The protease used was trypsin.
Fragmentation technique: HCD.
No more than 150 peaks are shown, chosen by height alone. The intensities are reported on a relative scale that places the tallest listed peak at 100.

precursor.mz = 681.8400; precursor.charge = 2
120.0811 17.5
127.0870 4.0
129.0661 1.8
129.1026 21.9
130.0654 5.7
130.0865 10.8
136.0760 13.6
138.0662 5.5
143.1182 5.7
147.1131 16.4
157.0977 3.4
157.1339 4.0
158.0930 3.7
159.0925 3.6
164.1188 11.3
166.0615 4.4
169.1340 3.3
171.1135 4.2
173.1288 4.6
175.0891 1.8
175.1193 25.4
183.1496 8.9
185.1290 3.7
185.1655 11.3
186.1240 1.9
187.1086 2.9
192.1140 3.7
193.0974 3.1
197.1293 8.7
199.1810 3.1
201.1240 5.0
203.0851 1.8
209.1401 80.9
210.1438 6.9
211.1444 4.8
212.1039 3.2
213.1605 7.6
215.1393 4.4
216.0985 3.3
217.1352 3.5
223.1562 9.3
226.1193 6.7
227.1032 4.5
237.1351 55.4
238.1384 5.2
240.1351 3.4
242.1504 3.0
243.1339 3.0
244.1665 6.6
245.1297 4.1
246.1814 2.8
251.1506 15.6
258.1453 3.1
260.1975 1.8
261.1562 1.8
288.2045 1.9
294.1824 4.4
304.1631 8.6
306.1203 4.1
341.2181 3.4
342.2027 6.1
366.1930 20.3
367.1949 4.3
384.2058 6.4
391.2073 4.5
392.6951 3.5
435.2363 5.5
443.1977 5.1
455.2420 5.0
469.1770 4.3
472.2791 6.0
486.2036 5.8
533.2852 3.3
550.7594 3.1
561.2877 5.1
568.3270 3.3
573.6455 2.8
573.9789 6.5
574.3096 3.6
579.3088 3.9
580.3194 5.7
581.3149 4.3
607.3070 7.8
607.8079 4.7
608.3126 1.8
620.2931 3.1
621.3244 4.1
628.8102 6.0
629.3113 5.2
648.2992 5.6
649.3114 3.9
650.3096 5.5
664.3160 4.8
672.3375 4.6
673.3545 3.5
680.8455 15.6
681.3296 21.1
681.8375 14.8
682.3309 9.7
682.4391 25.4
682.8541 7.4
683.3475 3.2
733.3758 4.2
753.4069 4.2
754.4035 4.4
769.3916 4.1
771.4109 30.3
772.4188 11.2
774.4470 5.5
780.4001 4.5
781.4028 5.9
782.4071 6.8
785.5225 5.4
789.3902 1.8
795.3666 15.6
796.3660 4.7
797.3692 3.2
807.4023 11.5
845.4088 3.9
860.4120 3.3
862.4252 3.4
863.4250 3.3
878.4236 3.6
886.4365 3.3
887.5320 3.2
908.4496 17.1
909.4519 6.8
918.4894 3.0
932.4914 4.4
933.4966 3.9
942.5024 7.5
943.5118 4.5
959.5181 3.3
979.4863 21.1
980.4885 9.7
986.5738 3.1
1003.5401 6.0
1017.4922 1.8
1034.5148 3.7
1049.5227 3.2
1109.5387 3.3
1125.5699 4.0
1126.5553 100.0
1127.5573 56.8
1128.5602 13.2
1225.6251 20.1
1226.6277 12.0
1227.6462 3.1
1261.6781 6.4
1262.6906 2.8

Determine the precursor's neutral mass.
1361.665 Da, from (m/z − 1.00728) × 2.

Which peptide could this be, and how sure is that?
HVFAIFNTEQ[+0.9840]R
Chance of being right: 98%
Other candidates: none

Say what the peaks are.
1126.56 -> y9, 209.14 -> a2, 1127.56 -> y9 isotope, 237.14 -> b2, 175.12 -> y1, 979.49 -> y8, 366.19 -> b3-H2O, 1225.63 -> y10, 120.08 -> imm(F), 908.45 -> y7, 795.37 -> y6, 1128.56 -> y9 2nd isotope, 1226.63 -> y10 isotope, 980.49 -> y8 isotope, 304.16 -> y2, 210.14 -> a2 isotope, 909.45 -> y7 isotope, 384.21 -> b3, 648.30 -> y5, 238.14 -> b2 isotope, 455.24 -> b4, 796.37 -> y6 isotope, 367.19 -> b3-H2O isotope, 157.13 -> internal AI-CO, 158.09 -> y1-NH3, 185.13 -> internal AI, 216.10 -> internal NT, 1109.54 -> y9-NH3, 568.33 -> b5, 797.37 -> y6 2nd isotope

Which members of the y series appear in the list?
y1, y2, y5, y6, y7, y8, y9 and y10.

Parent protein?
Dynamin-2 (DNM2, P50570), residues 584 to 594.